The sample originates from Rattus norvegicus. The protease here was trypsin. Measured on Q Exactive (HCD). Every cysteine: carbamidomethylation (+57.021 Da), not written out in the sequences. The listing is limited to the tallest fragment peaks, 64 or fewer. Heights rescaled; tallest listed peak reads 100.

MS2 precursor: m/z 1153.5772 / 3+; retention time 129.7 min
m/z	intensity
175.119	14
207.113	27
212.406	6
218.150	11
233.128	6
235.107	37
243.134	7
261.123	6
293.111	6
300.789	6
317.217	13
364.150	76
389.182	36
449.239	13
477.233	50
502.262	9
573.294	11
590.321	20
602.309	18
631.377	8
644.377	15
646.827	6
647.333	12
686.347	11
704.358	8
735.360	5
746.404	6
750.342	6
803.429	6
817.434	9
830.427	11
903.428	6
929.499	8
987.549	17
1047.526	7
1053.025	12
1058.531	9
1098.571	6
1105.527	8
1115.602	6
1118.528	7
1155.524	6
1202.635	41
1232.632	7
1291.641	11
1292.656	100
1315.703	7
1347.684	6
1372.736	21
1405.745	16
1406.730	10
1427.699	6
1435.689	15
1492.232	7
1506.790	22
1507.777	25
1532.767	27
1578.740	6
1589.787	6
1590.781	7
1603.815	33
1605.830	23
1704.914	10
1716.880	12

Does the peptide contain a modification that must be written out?
Yes. To be listed: oxidation on M9.

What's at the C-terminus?
Arginine (R)

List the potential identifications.
1. AYEIICQTM[Oxidation]QENSGLVVTLPHEVADEQVLR | 0.90

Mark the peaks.
1292.656 y11, 364.150 b3, 477.233 b4, 235.107 b2, 1603.815 y28-H2O++, 207.113 a2, 1605.830 y14, 1506.790 y13, 590.321 b5, 1405.745 y12, 644.377 y5, 175.119 y1, 449.239 a4, 830.427 y7, 1704.914 y15, 1058.531 y9, 929.499 y8, 243.134 int EI, 293.111 int YE, 646.827 y11++, 803.429 y14++, 750.342 b6